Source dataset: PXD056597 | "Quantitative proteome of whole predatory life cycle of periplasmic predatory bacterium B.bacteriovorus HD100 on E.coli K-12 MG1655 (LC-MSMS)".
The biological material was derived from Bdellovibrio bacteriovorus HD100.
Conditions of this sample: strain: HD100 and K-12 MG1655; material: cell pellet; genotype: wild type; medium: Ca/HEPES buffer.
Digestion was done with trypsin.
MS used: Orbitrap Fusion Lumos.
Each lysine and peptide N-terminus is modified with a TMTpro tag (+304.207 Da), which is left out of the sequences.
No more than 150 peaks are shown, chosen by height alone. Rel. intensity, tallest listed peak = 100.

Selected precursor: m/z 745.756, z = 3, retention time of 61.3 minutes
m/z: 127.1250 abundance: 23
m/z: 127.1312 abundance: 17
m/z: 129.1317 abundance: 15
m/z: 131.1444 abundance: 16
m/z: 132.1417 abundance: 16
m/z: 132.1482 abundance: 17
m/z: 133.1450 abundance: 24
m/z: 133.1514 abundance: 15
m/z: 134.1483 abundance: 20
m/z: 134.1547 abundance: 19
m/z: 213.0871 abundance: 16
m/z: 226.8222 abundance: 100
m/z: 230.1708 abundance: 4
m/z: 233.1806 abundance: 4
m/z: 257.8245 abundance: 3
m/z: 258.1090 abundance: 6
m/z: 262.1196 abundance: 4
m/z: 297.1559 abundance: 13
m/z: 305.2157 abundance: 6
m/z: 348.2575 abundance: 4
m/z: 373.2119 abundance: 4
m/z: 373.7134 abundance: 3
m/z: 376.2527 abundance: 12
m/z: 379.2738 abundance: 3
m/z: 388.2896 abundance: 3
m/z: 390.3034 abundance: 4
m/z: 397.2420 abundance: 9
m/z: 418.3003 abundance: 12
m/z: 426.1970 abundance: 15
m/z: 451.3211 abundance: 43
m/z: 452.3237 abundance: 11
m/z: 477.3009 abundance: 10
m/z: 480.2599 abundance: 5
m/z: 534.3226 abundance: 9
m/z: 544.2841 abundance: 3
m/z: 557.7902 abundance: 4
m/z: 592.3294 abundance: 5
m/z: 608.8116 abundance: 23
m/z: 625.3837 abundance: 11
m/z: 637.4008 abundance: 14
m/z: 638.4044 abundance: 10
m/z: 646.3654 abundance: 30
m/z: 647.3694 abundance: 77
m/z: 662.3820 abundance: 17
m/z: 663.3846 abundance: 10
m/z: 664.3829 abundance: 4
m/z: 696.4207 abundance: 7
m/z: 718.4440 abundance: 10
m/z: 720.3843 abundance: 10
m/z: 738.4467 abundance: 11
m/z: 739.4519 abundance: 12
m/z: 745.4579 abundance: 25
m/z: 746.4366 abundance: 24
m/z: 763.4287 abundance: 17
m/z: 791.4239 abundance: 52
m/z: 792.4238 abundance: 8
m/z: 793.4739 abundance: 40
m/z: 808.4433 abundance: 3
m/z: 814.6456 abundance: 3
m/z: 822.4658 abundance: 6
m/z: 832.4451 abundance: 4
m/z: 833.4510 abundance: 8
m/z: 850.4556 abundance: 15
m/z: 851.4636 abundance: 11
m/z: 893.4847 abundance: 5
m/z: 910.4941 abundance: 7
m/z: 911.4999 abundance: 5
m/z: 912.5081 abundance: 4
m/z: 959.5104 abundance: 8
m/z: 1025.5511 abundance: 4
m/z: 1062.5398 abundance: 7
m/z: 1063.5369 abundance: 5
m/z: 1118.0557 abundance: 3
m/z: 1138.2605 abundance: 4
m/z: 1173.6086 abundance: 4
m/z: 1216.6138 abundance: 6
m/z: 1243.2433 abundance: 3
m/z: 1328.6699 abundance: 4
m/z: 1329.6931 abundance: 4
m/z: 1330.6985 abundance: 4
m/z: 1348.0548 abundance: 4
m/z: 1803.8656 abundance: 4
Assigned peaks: 451.3211 [y1] | 625.3837 [y3] | 696.4207 [y4] | 793.4739 [y5] | 397.2420 [y5++] | 822.4658 [y13++] | 477.3009 [b2] | 592.3294 [b3] | 720.3843 [b4] | 791.4239 [b5] | 959.5104 [b7] | 1216.6138 [b9] | 1329.6931 [b10] | 763.4287 [a5] | 297.1559 [int(QAP)] | 426.1970 [int(PAQE)] | 305.2157 [tag ion] | 127.1250 [reporter ion] | 127.1312 [reporter ion] | 129.1317 [reporter ion] | 131.1444 [reporter ion] | 132.1417 [reporter ion] | 132.1482 [reporter ion] | 133.1450 [reporter ion] | 133.1514 [reporter ion] | 134.1483 [reporter ion] | 134.1547 [reporter ion] | 452.3237 [y1 iso1] | 792.4238 [b5 iso1] | 1330.6985 [b10 iso1]
Best hit: TADQAPAQELIPASSK
Reliability: very high
Formula: C85[13C]14H165N21[15N]4O32 | Monoisotopic mass: 2234.2404 Da | Explained intensity: 44% | Backbone bonds with an ion: 11 of 15 | Protein: Uncharacterized protein (Bd0694, Q6MPZ4) | Location: 65-80 | Protein's organism: Bdellovibrio bacteriovorus